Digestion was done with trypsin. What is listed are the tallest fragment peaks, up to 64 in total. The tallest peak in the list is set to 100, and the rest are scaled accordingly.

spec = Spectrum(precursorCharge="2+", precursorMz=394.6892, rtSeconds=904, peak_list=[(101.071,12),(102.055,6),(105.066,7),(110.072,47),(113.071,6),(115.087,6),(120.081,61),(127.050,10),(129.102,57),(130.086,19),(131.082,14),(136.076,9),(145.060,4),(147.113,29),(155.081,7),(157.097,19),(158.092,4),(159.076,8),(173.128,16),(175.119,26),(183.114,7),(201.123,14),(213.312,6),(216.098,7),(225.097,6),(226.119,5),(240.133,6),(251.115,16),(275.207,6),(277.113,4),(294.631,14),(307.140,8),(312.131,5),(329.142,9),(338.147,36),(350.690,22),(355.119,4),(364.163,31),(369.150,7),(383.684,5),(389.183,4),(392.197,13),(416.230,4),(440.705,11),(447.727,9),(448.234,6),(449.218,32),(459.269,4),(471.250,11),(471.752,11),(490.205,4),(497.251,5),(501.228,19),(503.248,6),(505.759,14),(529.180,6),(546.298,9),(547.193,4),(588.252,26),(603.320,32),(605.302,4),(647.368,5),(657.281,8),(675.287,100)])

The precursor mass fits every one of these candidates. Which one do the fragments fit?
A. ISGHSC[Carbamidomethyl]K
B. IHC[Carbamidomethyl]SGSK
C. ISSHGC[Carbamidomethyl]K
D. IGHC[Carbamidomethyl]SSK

Chosen: C (ISSHGC[Carbamidomethyl]K). In terms of matched b and y ions, the counts are 7 for A, 3 for B, 10 for C and 3 for D.

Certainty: confident
Matched peaks:
  675.287 y6
  129.102 y1-H2O
  110.072 Imm-H
  338.147 y6 2+
  364.163 y3
  147.113 y1
  588.252 y5
  501.228 y4
  130.086 y1-NH3
  173.128 a2
  251.115 y4 2+
  294.631 y5 2+
  201.123 b2
  329.142 y6-H2O 2+
  307.140 y2
  657.281 y6-H2O
  369.150 internal SSHG
  183.114 b2-H2O
  225.097 internal SH
  312.131 internal SSH
  355.119 internal HGC[Carbamidomethyl]